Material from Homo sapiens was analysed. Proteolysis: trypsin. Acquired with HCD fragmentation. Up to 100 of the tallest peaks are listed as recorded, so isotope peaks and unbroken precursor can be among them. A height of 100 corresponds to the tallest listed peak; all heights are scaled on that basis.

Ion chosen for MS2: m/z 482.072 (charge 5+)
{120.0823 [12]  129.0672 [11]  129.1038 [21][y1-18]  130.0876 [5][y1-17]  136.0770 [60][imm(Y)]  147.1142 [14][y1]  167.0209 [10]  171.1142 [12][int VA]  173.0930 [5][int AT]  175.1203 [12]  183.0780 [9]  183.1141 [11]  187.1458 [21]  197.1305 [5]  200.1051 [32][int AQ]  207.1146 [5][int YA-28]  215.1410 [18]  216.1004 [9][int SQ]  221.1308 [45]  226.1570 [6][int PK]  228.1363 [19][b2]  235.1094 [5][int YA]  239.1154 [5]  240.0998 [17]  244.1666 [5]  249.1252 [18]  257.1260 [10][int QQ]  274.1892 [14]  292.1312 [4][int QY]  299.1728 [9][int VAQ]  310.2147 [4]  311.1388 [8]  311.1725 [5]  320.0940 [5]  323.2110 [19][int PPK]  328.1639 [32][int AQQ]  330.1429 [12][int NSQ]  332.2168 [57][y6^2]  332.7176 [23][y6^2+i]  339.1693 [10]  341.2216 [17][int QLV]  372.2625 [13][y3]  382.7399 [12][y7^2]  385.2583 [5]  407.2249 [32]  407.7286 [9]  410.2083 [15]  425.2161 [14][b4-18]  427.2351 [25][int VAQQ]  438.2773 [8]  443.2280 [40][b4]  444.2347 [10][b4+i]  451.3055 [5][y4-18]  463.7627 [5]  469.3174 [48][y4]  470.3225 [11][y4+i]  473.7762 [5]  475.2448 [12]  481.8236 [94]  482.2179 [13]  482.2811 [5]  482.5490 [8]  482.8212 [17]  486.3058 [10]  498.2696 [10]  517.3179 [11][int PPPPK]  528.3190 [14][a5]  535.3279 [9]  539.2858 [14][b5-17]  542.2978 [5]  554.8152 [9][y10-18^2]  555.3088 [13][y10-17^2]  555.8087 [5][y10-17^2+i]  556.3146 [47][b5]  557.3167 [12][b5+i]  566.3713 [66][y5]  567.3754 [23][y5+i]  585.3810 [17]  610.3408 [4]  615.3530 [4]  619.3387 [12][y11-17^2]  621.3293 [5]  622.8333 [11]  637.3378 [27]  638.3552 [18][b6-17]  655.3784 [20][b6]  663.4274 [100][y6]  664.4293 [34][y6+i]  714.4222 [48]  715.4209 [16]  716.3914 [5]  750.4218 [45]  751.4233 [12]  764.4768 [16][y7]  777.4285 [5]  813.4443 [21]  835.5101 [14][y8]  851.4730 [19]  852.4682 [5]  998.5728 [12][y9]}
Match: INSQLVAQQVAQQYATPPPPKK (confidence 98%)
Modifications: none
Calculated monoisotopic mass: 2405.3067 Da
Share of listed intensity explained: 57%
Bonds covered: 12 of 21
Taxon: Homo sapiens
Precursor neutral mass: 2405.324 Da